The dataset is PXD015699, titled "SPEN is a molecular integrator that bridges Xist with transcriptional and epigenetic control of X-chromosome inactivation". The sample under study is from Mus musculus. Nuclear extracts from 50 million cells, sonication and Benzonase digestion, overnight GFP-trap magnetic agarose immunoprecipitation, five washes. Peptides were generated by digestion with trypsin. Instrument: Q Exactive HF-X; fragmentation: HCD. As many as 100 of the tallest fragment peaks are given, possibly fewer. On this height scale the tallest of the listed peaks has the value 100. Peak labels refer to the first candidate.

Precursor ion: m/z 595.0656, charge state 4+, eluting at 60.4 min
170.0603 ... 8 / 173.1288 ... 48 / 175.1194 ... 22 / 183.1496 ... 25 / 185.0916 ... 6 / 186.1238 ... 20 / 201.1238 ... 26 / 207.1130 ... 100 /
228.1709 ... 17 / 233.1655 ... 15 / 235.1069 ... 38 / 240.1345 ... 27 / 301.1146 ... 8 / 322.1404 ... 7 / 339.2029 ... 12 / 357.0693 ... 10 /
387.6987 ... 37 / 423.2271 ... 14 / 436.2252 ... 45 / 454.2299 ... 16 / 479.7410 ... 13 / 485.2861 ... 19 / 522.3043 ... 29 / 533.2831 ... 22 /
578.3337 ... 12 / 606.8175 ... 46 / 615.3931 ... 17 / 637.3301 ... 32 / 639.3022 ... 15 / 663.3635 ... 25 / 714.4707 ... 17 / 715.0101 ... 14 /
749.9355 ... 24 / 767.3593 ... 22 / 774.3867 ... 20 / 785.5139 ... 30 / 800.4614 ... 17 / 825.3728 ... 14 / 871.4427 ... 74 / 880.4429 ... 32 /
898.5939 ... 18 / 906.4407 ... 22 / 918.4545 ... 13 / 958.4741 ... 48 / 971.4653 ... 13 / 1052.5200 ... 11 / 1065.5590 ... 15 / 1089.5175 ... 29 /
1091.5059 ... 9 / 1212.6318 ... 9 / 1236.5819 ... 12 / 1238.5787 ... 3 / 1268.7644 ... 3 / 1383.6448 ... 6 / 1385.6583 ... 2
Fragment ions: y10 2+ 606.8175, y7 880.4429, y11 2+ 663.3635, y9 2+ 533.2831, y6 767.3593, y15 2+ 906.4407, b2 228.1709, internal PLQD 454.2299, y9 1065.5590, y5 639.3022, y3 423.2271, internal PLQ 339.2029, y10 1212.6318
Possible identities:
1. VKPLQDQNELFGKIQTDFEK (fairly high, 90%)
Modifications: none
Matched intensity: 22%
Protein: Splicing factor 3A subunit 3 (Sf3a3, Q9D554)
Neutral mass: 2376.233 Da
Residues whose order the peaks leave open: V1-K2, P3-Q5, D6-E9, G12-K13, T16-D17, F18-K20
Likely also present: YASIEKNGEFFMSPHDFVTR (4+), giving y1 175.1194, b2 235.1069, b3 322.1404, y4 522.3043, y5 637.3301, y6 774.3867, y7 871.4427, y8 958.4741, y9 1089.5175, y10 1236.5819, y11 1383.6448